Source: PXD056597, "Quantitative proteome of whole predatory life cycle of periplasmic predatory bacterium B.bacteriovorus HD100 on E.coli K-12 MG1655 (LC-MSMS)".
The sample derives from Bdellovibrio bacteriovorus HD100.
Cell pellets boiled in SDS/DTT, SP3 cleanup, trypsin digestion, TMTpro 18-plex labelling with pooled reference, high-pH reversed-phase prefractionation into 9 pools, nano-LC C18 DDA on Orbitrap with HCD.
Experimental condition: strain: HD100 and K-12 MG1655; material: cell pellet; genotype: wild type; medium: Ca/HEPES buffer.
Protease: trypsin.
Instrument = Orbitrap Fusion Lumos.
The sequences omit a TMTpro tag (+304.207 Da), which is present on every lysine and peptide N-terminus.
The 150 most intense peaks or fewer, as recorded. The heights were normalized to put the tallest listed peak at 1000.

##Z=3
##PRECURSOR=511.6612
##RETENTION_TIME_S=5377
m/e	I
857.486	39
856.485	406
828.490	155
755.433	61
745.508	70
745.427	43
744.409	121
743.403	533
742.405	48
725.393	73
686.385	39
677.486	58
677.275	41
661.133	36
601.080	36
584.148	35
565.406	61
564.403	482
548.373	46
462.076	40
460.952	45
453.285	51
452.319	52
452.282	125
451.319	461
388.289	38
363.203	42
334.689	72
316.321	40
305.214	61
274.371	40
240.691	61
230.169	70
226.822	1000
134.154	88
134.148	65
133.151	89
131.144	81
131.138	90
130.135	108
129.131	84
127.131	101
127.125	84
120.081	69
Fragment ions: 120.081 imm. F, 127.125 reporter ion, 127.131 reporter ion, 129.131 reporter ion, 130.135 reporter ion, 131.138 reporter ion, 131.144 reporter ion, 133.151 reporter ion, 134.148 reporter ion, 134.154 reporter ion, 305.214 whole tag, 451.319 y1, 452.282 b1, 452.319 y1 isotope, 453.285 b1 isotope, 564.403 y2, 565.406 y2 isotope, 677.486 y3, 686.385 b3, 725.393 b4-H2O, 743.403 b4, 744.409 b4 isotope, 828.490 a5, 856.485 b5, 857.486 b5 isotope
Sequences that fit:
- FFSGLILK	50%
- FFSGLIIK	50%